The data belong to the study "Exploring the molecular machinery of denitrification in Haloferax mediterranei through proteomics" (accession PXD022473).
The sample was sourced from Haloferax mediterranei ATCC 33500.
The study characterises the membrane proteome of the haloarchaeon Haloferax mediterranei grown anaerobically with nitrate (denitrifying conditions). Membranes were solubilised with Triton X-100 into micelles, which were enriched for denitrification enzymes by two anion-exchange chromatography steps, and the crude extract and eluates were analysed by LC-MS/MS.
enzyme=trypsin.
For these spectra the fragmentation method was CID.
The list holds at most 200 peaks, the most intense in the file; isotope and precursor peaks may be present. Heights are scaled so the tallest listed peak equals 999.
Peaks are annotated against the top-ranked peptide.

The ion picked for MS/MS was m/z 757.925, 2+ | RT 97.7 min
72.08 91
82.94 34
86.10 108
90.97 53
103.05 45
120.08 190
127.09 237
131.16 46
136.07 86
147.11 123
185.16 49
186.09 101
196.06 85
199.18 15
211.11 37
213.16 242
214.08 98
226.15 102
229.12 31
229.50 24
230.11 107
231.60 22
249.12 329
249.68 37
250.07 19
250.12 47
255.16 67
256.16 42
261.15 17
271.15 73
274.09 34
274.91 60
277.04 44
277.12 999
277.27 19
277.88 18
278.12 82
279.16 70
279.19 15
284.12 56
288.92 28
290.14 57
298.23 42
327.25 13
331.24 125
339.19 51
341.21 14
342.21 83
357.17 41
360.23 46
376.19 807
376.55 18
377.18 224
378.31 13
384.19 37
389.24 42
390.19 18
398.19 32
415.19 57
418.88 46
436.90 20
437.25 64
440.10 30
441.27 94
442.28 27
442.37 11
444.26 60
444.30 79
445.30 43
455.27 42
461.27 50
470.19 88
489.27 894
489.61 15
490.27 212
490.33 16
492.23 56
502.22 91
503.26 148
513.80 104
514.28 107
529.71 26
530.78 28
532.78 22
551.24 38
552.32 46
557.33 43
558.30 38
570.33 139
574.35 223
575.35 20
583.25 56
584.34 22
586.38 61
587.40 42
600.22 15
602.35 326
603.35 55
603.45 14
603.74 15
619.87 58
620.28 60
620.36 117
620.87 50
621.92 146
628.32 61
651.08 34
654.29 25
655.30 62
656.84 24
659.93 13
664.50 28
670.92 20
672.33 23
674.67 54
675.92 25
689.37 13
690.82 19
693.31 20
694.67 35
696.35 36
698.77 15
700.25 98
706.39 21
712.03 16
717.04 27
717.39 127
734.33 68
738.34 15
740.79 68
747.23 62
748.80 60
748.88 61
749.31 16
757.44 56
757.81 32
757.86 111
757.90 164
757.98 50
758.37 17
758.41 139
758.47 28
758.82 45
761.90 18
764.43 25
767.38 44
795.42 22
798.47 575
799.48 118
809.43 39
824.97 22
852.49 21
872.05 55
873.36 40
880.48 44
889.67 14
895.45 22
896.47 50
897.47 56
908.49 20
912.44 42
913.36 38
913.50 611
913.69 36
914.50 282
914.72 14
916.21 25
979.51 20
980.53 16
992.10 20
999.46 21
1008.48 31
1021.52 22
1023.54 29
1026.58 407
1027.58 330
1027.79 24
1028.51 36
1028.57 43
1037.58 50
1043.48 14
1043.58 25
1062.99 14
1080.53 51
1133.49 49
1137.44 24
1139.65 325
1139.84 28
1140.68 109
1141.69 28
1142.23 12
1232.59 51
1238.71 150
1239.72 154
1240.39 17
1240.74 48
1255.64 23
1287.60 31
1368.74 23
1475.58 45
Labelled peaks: y3+ at 331.24, y6+ at 586.38, y8+ at 798.47, y9+ at 913.50, y10+ at 1026.58, y10++ at 513.80, y11+ at 1139.65, y11++ at 570.33, y12++ at 619.87, b2+ at 277.12, b3+ at 376.19, b4+ at 489.27, b5+ at 602.35, b6+ at 717.39, b12+ at 1255.64, b13+ at 1368.74, y7-H2O++ at 342.21, y9-NH3+ at 896.47, b5-H2O+ at 584.34, a2+ at 249.12, internal EV-H2O at 211.11, internal VL at 213.16, internal EV at 229.12, imm V at 72.08, imm L/I at 86.10, imm F at 120.08, a2+ isotope at 250.12, b5+ isotope at 603.35, y9-NH3+ isotope at 897.47, y9+ isotope at 914.50, y10+ isotope at 1027.58, y10+ 2nd isotope at 1028.57
Matches:
  FEVLIDPDAALALK, 99%
Theoretical neutral mass: 1513.8392 Da | Share of listed intensity explained: 48% | Bond coverage: 9 of 13 | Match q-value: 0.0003 | Neutral mass: 1513.835 Da | Order taken from the database: F1-E2, P7-D8, A9-L11